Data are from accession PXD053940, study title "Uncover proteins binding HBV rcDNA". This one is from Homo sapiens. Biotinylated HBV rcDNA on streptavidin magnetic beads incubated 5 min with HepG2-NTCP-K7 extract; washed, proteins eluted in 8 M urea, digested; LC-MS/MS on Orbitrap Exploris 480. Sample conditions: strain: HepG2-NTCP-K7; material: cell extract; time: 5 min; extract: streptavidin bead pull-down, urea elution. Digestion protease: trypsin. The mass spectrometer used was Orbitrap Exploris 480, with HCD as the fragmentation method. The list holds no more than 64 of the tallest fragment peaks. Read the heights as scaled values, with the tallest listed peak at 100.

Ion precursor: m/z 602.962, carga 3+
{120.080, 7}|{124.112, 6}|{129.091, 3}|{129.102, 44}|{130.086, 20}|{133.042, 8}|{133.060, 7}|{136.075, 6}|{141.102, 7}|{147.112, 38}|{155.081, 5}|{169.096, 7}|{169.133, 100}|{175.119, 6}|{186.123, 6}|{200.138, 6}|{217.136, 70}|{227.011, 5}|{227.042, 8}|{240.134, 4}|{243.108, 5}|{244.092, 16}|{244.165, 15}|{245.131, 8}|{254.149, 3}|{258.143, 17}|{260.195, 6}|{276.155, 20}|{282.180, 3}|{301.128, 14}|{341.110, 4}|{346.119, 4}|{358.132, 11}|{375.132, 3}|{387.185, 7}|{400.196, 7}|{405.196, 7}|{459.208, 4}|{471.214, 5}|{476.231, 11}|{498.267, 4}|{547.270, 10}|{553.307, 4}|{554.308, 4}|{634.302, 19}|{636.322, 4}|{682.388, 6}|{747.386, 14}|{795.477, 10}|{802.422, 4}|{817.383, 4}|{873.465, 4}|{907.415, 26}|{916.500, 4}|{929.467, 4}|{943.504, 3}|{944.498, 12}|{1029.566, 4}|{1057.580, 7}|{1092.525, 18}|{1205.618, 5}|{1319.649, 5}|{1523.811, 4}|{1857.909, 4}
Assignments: y1-H2O at 129.102, y1-NH3 at 130.086, C(cam) immonium at 133.042, y1 at 147.112, a2 at 217.136, internal QN at 243.108, internal DQ at 244.092, b2 at 245.131, y2-H2O at 258.143, y2 at 276.155, internal DQN at 358.132, internal MDQ at 375.132, y3-H2O at 387.185, y3 at 405.196, y4-NH3 at 459.208, internal DQNL at 471.214, y4 at 476.231, y5 at 547.270, y6 at 634.302, y7 at 747.386, y8 at 907.415, y9 at 1092.525, y10 at 1205.618, y11 at 1319.649
Peptide candidates: {"LMDQNLK(+57.02)C(+57.02)LSAAEEK": "90%"}
Share of listed intensity explained: 54% | Bond coverage: 12 of 14 | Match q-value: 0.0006 | Precursor neutral mass: 1805.864 Da